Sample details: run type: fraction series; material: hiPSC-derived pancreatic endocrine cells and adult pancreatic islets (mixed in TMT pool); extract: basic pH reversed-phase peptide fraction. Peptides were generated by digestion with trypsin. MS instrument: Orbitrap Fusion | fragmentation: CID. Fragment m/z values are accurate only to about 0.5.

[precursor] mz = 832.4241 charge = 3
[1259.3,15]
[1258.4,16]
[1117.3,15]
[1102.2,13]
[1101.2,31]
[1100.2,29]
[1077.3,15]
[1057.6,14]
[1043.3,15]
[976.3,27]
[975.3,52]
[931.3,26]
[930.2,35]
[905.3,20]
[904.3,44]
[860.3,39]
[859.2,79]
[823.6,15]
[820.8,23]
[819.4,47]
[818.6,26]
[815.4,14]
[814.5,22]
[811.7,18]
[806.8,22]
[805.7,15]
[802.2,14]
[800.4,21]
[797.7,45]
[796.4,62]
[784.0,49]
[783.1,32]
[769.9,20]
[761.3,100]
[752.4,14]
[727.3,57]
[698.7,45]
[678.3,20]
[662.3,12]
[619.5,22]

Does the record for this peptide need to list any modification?
Yes, as follows: a TMT 6/10/11-plex tag on the N-terminus.

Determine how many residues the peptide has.
Residue count: 21.

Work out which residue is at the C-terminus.
R, that is, arginine.

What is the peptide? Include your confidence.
{"(tmt)-IFSTPEAPGEHGLAPWEQGSR": "99%"}

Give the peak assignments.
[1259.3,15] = b10+ M+1
[1258.4,16] = b10+
[1117.3,15] = b19++
[1102.2,13] = ?
[1101.2,31] = ?
[1100.2,29] = y10+
[1077.3,15] = y20++
[1057.6,14] = ?
[1043.3,15] = y9+
[976.3,27] = b7+ M+1
[975.3,52] = b7+
[931.3,26] = y8+ M+1
[930.2,35] = y8+
[905.3,20] = b6+ M+1
[904.3,44] = b6+
[860.3,39] = y7+ M+1
[859.2,79] = y7+
[823.6,15] = ?
[820.8,23] = ?
[819.4,47] = b14++
[818.6,26] = ?
[815.4,14] = ?
[814.5,22] = ?
[811.7,18] = ?
[806.8,22] = ?
[805.7,15] = ?
[802.2,14] = ?
[800.4,21] = ?
[797.7,45] = ?
[796.4,62] = y15++
[784.0,49] = ?
[783.1,32] = b13++
[769.9,20] = ?
[761.3,100] = y14++
[752.4,14] = ?
[727.3,57] = b12++
[698.7,45] = b11++
[678.3,20] = b4+
[662.3,12] = ?
[619.5,22] = y11++

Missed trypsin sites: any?
No, none.

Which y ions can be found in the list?
y7, y8, y9, y10, y11, y14, y15 and y20.

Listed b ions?
b4, b6, b7, b10, b11, b12, b13, b14 and b19.